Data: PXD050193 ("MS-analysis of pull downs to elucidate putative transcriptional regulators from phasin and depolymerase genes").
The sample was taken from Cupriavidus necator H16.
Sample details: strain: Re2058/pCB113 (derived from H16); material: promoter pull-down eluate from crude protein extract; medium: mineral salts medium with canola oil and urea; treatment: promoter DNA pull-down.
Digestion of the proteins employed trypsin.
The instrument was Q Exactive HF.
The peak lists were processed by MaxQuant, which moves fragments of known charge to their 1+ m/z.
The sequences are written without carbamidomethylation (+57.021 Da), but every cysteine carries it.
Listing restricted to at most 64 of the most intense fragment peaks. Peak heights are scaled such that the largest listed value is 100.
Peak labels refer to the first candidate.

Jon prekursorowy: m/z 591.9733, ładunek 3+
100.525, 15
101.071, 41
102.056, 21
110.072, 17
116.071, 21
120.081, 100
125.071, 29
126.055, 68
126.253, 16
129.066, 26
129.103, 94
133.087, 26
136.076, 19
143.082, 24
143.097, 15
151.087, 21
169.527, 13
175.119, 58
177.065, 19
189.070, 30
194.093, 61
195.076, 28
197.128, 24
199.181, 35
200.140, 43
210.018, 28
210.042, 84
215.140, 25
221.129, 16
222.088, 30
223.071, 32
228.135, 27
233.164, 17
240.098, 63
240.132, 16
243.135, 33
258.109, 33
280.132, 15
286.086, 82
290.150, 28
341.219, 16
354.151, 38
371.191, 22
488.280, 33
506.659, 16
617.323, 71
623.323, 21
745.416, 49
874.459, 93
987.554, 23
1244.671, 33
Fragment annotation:
mz,ion
101.071,immonium Q
102.056,immonium E
175.119,y1
240.098,b2-CH4SO
286.086,b2-H2O
341.219,int. NII
371.191,int. IEQ
488.280,y4
617.323,y5
745.416,y6
874.459,y7
987.554,y8
Peptide candidates:
1) [Acetyl]-M[Oxidation]NIIEQIEKEEIAR, probability 99%
Modified residues: acetylation on the N-terminus and oxidation on M1
Calculated mass: 1772.8979 Da
Share of listed intensity explained: 32%
Residues whose order the peaks leave open: M1-Q6, E11-A13